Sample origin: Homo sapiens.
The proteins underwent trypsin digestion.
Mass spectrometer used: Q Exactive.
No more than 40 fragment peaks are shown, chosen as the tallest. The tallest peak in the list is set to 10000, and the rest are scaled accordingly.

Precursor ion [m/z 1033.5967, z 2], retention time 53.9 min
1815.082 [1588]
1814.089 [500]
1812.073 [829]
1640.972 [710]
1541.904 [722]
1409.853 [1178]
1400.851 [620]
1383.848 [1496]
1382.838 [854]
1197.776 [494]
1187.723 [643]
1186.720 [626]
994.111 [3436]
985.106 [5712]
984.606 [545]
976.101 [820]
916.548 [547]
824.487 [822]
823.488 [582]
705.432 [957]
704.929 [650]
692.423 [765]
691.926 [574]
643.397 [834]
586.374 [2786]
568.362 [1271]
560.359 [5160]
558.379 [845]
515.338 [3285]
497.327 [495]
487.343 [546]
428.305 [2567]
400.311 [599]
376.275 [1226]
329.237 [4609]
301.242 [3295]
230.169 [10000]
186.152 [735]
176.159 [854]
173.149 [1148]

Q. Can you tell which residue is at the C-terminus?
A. It is lysine (K).

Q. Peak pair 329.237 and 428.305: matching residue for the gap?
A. Delta = 99.068; match: valine (V) (residue mass 99.068).

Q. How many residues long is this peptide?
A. Peptide length = 13 residues.

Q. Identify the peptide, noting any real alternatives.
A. [+229.1629]-VVSAPVGK[+229.1629]ET[+79.9663]PSK[+229.1629]
Conf.: 99%
Alternative assignments: none close

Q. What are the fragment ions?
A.
- 376.275: y1
- 560.359: y3
- 329.237: b1
- 428.305: b2
- 515.338: b3
- 586.374: b4
- 643.397: y4-H3PO4
- 1186.720: y7-H3PO4
- 1382.838: y9-H3PO4
- 691.926: y9-H3PO4^2
- 497.327: b3-H2O
- 568.362: b4-H2O
- 704.929: b10-H3PO4^2
- 301.242: a1
- 400.311: a2
- 487.343: a3
- 558.379: a4
- 984.606: prec-H3PO4^2
- 230.169: tag ion
- 692.423: y9-H3PO4^2 isotope
- 705.432: b10-H3PO4^2 isotope
- 1187.723: y7-H3PO4 isotope

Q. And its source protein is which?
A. Origin recognition complex subunit 2 (ORC2, Q13416), residues 217 to 229.

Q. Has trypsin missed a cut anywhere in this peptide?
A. 1 left uncut: after K8.

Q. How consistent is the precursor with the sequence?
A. The expected m/z is 1033.5969, making the error -0.2 ppm.